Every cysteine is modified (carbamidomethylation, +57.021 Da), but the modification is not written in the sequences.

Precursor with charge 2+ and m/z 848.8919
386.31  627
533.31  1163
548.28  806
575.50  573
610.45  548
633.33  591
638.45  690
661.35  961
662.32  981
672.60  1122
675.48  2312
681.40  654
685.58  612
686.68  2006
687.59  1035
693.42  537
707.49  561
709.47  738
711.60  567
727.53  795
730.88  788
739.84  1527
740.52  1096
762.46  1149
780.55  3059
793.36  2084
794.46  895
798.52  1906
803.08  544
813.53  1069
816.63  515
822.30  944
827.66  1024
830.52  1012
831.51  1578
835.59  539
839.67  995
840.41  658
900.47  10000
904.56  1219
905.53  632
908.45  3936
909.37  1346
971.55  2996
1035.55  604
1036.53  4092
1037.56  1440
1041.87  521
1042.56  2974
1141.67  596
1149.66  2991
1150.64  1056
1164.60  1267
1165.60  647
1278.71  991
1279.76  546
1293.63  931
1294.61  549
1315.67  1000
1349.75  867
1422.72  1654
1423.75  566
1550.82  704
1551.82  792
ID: AFEAELKDMEEEQK, near certain
Formula: C72H113N17O28S
Calculated monoisotopic mass: 1695.7662 Da
Share of listed intensity explained: 49%
Cleavages seen: 13 of 13
From protein: Proton pump-interactor 1 (CHLRE_03g194350v5, A0A2K3DYI3)
Protein's organism: Chlamydomonas reinhardtii
Precursor neutral mass: 1695.769 Da
Peaks accounted for: 533.31 is y4, 662.32 is y5, 793.36 is y6, 908.45 is y7, 1036.53 is y8, 1149.66 is y9, 575.50 is y9 2+, 1278.71 is y10, 1349.75 is y11, 675.48 is y11 2+, 739.84 is y12 2+, 813.53 is y13 2+, 548.28 is b5, 661.35 is b6, 904.56 is b8, 1035.55 is b9, 1164.60 is b10, 1293.63 is b11, 1422.72 is b12, 1550.82 is b13, 386.31 is y3-H2O, 730.88 is y12-H2O 2+, 633.33 is a6, 794.46 is y6 iso1, 905.53 is b8 iso1, 909.37 is y7 iso1, 1037.56 is y8 iso1, 1150.64 is y9 iso1, 1165.60 is b10 iso1, 1279.76 is y10 iso1, 1294.61 is b11 iso1, 1423.75 is b12 iso1, 1551.82 is b13 iso1

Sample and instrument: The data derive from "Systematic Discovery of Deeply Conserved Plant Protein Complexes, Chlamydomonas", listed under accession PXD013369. Sample species: Chlamydomonas reinhardtii. Experimental condition: run type: fraction series; strain: UTEX 2337 (cell wall-less); material: whole cells; extract: nuclear extract (CelLytic PN kit); method: size exclusion fractionation (BioSep-SEC-s4000), Orbitrap Fusion; fraction: 27. Peptides were generated by digestion with trypsin. Fragment m/z values are accurate only to about 0.5.